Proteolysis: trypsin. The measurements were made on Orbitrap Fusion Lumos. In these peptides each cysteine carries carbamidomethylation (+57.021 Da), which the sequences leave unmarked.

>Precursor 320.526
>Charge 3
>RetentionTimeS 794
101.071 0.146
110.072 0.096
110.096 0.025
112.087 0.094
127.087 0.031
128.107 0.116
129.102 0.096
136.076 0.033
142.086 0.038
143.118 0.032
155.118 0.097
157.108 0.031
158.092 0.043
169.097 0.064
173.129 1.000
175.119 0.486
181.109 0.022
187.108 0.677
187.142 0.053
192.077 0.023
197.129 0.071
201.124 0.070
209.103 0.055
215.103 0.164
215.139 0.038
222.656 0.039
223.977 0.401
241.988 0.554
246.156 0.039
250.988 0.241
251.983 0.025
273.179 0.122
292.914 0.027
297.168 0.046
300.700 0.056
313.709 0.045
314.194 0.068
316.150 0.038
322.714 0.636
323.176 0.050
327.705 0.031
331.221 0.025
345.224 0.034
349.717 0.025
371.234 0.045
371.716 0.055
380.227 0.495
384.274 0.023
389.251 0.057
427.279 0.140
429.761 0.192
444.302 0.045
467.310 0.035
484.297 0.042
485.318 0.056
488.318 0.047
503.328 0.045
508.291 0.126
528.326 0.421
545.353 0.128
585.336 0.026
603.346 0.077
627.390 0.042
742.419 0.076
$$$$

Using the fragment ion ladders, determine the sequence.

Since the precursor at m/z 320.526 has charge 3+, its neutral mass is 958.556 Da.

Starting from water plus a proton (19.018), the y series reads from the C-terminus:
y1 175.119: +156.101 = R
y2 331.221: +156.102 = R
y3 444.302: +113.081 = L/I
y4 545.353: +101.051 = T
Last y -> MH+ (whole peptide): 414.21 = a gap, left open

The b ions, taken from the N-terminus, build up from a proton (1.007):
b2 201.124: +200.117 = maybe L/I + S, or T + V; order not shown
b3 316.150: +115.026 = D

Between the cleavages of b 316.150 and y 545.353, by the precursor mass: 99.07 = V

Result: [200.117 Da]DVTLRR, incomplete where a mass is shown. Mass does not tell L from I, so L stands for either.

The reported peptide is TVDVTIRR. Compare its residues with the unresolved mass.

200.117 Da is TV, whose residues add up to 200.116.
Peptide mass: 958.556 Da (calculated).

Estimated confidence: very strong
Peak identities:
173.129  a2
187.108  VD-CO internal
322.714  y5++
380.227  y6++
175.119  y1
528.326  y4-NH3
429.761  y7++
215.103  VD internal
427.279  y3-NH3
545.353  y4
273.179  y4++
112.087  immonium R-NH3
742.419  y6-NH3
197.129  TI-H2O internal
201.124  b2
314.194  y2-NH3
371.716  y6-NH3++
187.142  TI-CO internal
444.302  y3
313.709  y5-H2O++
158.092  y1-NH3
627.390  y5-NH3
222.656  y3++
316.150  b3
215.139  TI internal
157.108  y1-H2O
331.221  y2